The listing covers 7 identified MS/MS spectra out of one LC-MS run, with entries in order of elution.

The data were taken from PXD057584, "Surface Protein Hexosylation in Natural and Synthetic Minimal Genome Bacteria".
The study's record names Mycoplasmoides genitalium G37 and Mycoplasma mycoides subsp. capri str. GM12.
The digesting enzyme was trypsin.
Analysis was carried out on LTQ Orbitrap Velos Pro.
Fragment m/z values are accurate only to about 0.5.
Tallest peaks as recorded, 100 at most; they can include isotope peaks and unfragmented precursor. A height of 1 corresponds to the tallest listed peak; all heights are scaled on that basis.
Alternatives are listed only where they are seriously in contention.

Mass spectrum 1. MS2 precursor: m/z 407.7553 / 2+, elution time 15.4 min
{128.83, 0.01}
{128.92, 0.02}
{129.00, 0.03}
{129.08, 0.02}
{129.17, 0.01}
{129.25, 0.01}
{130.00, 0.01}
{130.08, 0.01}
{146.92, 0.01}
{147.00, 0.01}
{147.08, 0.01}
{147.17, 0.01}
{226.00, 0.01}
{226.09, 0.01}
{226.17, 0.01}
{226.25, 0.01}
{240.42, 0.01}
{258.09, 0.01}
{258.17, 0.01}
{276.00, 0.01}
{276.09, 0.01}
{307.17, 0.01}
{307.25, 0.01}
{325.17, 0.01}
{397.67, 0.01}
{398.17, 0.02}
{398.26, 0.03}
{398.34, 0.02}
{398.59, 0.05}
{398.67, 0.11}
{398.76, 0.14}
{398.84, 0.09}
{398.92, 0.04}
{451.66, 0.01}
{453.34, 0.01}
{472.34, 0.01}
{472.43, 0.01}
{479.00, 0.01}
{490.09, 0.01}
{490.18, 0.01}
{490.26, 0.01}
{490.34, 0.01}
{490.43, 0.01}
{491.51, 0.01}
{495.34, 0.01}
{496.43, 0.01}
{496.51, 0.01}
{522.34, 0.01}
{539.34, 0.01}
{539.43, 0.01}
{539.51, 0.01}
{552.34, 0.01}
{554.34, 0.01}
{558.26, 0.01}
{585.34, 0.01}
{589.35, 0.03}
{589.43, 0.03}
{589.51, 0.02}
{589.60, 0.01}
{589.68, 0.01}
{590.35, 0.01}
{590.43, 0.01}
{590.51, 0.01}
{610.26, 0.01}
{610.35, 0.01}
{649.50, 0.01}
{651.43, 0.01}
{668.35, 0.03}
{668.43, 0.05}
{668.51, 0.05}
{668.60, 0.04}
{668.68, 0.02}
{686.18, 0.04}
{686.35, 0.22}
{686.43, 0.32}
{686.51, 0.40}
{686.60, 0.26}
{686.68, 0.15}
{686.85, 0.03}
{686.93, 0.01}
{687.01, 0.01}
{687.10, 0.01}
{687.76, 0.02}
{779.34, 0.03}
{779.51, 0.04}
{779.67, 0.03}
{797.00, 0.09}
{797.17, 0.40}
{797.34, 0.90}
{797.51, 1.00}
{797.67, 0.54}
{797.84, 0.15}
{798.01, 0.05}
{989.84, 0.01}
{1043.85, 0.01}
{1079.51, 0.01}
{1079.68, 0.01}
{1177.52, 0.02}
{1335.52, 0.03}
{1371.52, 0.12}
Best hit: KPVLTEK 90%
Fragment annotation: 589.43: y5; 686.51: y6; 129.08: y1-H2O; 398.76: precursor-H2O++

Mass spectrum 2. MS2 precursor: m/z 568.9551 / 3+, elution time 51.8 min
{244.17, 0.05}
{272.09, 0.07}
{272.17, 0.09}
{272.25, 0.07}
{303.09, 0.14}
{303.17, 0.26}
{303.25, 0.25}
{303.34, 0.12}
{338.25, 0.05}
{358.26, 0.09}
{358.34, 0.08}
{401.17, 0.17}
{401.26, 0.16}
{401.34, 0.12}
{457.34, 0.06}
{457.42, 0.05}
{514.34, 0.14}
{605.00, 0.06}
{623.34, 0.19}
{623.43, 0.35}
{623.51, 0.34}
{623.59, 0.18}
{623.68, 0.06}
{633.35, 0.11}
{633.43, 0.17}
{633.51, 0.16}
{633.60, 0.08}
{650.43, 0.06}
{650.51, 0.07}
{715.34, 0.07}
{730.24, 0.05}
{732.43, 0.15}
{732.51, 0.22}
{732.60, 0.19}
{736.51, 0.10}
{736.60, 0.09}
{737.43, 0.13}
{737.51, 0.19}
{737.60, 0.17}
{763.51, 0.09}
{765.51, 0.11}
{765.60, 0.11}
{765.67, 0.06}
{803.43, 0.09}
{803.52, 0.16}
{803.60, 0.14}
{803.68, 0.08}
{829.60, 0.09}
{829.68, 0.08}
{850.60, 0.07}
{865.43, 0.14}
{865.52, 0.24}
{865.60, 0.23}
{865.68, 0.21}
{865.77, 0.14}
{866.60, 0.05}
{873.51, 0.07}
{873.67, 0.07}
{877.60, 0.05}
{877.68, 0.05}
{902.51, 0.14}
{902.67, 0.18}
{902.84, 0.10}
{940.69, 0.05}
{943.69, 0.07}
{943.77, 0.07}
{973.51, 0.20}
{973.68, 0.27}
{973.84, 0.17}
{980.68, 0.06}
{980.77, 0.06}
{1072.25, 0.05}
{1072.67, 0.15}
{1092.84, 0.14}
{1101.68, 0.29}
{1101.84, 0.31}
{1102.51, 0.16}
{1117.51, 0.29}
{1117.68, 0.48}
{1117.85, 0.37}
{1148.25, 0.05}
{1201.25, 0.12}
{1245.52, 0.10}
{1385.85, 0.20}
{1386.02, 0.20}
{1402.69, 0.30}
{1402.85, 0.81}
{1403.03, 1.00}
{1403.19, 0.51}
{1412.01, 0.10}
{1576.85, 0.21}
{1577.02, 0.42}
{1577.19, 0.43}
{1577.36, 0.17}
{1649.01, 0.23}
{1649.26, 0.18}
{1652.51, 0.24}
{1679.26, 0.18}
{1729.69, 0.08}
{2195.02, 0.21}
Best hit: KGFMTTVHAVTNDQR 90%
Fragment annotation: 303.17: y2; 633.43: y5; 732.51: y6; 803.52: y7; 940.69: y8; 1577.19: y14; 765.51: b7; 902.67: b8; 973.68: b9; 1072.67: b10; 1403.03: b13; 401.26: y3-NH3; 514.34: y4-H2O; 715.34: y6-NH3

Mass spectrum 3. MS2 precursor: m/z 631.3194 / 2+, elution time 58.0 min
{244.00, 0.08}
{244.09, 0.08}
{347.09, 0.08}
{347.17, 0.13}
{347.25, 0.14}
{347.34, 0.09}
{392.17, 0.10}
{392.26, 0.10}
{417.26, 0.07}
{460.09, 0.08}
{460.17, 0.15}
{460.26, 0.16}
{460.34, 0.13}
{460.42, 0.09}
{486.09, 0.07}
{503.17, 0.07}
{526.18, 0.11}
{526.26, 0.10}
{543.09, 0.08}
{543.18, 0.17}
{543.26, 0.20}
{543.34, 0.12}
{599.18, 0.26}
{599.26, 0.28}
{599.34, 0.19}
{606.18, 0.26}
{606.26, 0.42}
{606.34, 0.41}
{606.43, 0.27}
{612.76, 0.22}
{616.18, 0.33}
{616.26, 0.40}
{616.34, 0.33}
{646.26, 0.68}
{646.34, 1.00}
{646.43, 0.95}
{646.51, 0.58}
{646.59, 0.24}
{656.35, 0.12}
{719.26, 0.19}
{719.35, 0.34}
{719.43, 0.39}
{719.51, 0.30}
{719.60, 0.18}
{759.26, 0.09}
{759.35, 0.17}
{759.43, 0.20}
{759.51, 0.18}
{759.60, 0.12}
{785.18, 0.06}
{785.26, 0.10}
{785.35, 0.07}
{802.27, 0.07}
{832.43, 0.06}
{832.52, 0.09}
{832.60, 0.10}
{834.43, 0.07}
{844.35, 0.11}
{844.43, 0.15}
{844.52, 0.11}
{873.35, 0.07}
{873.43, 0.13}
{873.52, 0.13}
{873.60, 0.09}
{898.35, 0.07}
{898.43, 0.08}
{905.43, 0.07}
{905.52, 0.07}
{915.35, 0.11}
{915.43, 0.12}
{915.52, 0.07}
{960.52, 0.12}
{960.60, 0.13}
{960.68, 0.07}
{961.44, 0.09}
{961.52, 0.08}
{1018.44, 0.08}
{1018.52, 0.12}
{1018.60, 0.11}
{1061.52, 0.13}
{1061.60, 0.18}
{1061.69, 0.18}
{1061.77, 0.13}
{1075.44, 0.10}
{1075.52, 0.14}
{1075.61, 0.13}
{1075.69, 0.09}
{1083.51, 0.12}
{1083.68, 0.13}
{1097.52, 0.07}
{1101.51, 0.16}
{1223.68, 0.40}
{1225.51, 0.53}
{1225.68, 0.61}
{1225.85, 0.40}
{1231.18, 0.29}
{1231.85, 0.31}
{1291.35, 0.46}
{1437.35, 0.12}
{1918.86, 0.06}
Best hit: ADDSNIGELSLK 90%
Fragment annotation: 347.25: y3; 460.26: y4; 646.34: y6; 759.43: y7; 873.52: y8; 960.60: y9; 1075.52: y10; 503.17: b5; 616.26: b6; 802.27: b8; 915.43: b9; 486.09: b5-NH3; 599.26: b6-NH3; 656.35: b7-NH3; 785.26: b8-NH3; 898.43: b9-NH3; 1097.52: b11-H2O

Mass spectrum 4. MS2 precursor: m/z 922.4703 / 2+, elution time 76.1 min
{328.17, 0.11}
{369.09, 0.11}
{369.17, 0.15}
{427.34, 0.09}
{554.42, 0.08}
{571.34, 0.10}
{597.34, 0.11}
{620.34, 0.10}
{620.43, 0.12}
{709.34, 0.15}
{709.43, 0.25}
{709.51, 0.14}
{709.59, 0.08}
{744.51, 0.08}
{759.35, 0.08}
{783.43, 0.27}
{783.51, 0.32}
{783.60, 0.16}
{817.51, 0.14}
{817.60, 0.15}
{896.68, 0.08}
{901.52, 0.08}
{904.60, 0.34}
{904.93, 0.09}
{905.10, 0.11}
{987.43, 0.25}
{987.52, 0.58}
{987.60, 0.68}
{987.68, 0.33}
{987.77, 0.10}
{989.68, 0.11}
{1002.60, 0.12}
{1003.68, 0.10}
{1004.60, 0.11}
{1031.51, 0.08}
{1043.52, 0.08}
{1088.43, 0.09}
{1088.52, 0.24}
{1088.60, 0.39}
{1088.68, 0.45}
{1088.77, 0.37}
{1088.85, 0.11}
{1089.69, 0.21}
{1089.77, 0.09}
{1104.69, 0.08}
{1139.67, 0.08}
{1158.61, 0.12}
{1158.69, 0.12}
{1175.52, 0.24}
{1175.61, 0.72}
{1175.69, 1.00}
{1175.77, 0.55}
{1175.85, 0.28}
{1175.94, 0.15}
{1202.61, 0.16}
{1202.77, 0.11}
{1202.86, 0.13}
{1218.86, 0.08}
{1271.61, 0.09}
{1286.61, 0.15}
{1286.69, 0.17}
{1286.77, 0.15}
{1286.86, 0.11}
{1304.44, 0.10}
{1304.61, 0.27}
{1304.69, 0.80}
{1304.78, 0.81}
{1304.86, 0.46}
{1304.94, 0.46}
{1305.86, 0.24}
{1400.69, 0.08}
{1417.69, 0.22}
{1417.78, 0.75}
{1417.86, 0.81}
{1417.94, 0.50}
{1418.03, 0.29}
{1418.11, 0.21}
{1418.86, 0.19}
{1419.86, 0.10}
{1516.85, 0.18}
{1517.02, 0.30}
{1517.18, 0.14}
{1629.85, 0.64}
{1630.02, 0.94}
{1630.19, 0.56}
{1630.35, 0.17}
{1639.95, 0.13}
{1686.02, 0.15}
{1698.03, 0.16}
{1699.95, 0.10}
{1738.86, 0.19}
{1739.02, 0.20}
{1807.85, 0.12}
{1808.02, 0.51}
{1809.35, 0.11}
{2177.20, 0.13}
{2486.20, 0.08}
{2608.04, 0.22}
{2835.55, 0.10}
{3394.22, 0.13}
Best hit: VDLVIESTGFYTDKEK 90%
Fragment annotation: 620.43: y5; 783.51: y6; 987.60: y8; 1088.68: y9; 1175.69: y10; 1304.78: y11; 1417.86: y12; 709.43: y12++; 1517.02: y13; 759.35: y13++; 1630.02: y14; 328.17: b3; 427.34: b4; 1698.03: b15; 1158.69: y10-NH3; 1286.69: y11-H2O; 896.68: b9-H2O; 1043.52: b10-H2O

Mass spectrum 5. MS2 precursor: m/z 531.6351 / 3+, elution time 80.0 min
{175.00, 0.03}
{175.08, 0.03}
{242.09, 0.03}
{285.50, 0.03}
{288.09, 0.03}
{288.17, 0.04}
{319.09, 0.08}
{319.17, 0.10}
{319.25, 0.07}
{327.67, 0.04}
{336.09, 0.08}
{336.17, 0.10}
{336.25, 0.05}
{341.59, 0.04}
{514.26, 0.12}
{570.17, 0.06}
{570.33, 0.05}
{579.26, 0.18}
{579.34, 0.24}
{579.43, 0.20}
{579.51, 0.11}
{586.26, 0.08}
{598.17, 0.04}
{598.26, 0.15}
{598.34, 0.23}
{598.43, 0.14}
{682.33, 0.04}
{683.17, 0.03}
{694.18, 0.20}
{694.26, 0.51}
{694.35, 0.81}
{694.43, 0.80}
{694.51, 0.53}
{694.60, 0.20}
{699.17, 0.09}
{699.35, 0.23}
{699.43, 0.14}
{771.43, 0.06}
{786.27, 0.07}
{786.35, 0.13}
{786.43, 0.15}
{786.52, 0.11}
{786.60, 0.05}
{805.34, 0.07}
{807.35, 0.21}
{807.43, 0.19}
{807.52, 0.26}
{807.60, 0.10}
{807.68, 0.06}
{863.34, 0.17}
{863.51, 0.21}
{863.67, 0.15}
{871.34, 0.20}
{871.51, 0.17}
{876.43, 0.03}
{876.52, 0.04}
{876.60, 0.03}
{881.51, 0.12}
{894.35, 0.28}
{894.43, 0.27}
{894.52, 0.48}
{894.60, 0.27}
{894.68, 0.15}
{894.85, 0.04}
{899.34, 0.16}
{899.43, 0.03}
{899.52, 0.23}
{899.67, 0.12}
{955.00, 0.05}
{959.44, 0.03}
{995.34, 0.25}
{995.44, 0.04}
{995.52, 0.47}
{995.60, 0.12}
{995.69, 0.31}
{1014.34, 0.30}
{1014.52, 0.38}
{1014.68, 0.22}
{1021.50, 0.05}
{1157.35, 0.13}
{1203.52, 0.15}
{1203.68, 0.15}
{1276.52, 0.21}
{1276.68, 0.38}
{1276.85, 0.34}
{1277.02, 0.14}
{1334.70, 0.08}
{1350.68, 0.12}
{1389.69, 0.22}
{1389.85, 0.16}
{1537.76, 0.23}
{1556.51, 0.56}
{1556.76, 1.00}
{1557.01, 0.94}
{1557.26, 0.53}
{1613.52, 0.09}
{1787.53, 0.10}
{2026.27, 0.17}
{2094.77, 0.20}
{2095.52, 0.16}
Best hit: IKDQITSLDFITAK 90%
Fragment annotation: 319.17: y3; 579.34: y5; 694.35: y6; 807.52: y7; 894.52: y8; 995.52: y9; 242.09: b2; 598.34: b5; 699.35: b6; 786.43: b7; 899.52: b8; 1014.52: b9; 876.52: y8-H2O; 1334.70: y12-NH3; 682.33: b6-NH3; 881.51: b8-H2O; 570.33: a5

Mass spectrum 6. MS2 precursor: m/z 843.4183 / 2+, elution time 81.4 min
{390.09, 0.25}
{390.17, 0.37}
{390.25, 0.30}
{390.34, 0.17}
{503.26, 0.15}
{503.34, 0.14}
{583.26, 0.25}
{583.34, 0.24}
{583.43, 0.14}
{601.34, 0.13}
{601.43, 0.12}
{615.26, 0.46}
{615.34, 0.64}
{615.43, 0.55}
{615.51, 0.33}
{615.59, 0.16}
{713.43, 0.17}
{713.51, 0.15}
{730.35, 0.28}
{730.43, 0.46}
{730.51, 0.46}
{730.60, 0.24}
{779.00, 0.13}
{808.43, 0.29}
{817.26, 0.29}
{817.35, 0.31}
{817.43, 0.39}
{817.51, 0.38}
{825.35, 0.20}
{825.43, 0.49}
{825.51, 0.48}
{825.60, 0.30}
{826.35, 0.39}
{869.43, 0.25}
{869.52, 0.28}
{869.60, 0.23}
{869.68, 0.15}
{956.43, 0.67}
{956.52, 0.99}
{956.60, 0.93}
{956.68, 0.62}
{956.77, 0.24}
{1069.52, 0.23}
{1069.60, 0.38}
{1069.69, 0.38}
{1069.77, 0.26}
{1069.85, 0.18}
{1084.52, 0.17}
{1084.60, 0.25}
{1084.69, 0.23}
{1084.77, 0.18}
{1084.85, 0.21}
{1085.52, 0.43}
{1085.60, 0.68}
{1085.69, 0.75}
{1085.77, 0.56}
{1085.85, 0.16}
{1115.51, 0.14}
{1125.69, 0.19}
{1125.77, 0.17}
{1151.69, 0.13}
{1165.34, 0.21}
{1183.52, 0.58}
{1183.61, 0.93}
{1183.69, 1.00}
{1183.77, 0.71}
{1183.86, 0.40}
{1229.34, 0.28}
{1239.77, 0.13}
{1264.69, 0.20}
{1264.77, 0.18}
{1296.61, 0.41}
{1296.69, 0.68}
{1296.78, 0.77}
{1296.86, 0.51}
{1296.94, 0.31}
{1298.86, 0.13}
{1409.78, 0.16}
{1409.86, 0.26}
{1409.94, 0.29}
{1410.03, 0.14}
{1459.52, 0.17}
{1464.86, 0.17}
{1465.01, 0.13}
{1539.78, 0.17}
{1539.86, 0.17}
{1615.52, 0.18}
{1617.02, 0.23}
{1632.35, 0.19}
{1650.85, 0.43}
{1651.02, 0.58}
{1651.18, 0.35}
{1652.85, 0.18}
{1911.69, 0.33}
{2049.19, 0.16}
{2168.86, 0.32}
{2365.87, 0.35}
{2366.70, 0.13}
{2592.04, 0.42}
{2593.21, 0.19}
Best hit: M[Oxidation]EIINLSSYTEIEK 90%
Fragment annotation: 869.52: y7; 956.52: y8; 1069.69: y9; 1183.69: y10; 1296.78: y11; 1409.94: y12; 390.17: b3; 503.26: b4; 730.51: b6; 817.43: b7; 1539.78: b13; 601.34: y5-H2O; 583.43: y10-H2O++; 713.43: b6-NH3; 1151.69: b10-NH3

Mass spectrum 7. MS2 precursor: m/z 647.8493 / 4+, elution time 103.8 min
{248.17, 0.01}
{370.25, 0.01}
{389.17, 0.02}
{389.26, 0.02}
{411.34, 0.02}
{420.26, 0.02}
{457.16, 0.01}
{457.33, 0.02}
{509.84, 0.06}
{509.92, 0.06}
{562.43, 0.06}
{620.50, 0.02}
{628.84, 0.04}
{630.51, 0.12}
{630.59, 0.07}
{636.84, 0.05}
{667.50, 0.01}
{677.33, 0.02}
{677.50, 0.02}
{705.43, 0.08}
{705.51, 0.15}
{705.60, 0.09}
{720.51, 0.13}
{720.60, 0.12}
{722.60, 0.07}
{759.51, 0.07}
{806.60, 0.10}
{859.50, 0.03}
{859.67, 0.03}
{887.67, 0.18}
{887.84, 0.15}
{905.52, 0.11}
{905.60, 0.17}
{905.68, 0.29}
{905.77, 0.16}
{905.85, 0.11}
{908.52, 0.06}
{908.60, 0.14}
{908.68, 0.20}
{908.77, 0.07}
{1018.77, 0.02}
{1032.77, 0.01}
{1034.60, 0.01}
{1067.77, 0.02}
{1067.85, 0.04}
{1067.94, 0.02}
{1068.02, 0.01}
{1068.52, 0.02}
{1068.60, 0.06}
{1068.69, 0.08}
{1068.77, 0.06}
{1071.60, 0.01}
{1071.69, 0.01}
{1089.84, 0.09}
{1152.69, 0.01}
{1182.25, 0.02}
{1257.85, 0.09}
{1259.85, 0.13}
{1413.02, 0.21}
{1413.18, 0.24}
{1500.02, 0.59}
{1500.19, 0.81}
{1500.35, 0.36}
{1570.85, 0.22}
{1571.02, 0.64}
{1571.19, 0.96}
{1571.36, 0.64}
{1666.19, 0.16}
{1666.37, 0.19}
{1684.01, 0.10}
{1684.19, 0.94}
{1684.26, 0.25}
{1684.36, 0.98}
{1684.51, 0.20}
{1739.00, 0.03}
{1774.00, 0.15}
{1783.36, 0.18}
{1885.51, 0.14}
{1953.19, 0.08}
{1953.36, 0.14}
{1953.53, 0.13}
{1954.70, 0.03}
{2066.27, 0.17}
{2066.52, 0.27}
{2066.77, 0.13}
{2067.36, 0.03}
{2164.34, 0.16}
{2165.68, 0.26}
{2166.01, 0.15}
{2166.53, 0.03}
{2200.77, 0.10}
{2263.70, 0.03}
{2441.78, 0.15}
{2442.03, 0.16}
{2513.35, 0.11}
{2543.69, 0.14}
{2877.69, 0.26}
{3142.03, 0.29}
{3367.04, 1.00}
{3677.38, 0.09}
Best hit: KSGFDGITVIASNPVDVITHVYQK 90%
Fragment annotation: 1413.18: y12; 1500.19: y13; 1571.19: y14; 1684.36: y15; 562.43: y15+++; 1783.36: y16; 628.84: y17+++; 705.51: b7; 806.60: b8; 905.68: b9; 1018.77: b10; 509.92: b10++; 1089.84: b11; 1666.19: y15-H2O; 887.67: b9-H2O; 677.50: a7